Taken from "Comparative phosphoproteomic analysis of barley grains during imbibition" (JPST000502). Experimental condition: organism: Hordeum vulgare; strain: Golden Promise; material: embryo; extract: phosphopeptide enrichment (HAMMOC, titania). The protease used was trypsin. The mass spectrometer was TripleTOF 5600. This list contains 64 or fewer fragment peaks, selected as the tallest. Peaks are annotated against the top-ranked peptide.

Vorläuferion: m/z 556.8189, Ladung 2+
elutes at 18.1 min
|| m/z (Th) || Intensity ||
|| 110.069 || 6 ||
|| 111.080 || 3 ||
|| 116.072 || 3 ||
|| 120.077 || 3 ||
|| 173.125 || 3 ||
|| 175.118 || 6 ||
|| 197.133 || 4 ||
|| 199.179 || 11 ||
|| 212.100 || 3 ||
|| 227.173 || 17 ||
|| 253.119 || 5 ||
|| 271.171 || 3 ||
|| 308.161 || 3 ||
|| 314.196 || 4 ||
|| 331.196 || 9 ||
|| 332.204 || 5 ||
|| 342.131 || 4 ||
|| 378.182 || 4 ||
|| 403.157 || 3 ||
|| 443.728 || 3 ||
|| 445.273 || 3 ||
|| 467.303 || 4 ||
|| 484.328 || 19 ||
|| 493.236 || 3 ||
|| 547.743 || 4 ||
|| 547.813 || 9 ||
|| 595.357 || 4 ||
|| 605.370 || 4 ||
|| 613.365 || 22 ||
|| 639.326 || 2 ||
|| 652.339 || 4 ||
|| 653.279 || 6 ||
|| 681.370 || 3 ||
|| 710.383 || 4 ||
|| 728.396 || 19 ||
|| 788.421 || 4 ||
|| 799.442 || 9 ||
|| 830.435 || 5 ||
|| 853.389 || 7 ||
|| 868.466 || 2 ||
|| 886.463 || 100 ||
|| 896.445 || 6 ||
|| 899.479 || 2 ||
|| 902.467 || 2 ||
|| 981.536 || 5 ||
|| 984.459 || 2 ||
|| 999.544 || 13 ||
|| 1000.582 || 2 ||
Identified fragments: y1 +R (175.118), y4 +PVL (484.328), y5 +E (613.365), y6 +D (728.396), y7 +A (799.442), y8 +S (886.463), y8^2+ (443.728), y9 +L (999.544), b2 +IL (227.173), y4-NH3 (467.303), y5-H2O (595.357), y6-H2O (710.383), y8-H2O (868.466), y9-H2O (981.536), a2 (199.179), prec-H2O^2+ (547.813), internal-DEP (342.131)
Assignment: ILSADEPVLR (high)
Modifications: none
Molecular formula: C49H85N13O16
Precursor error: -0.4 ppm
Matched intensity: 68%
Bonds covered: 7 of 9
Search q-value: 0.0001
Measured neutral mass: 1111.623 Da
Order not shown by the fragments: P7-L9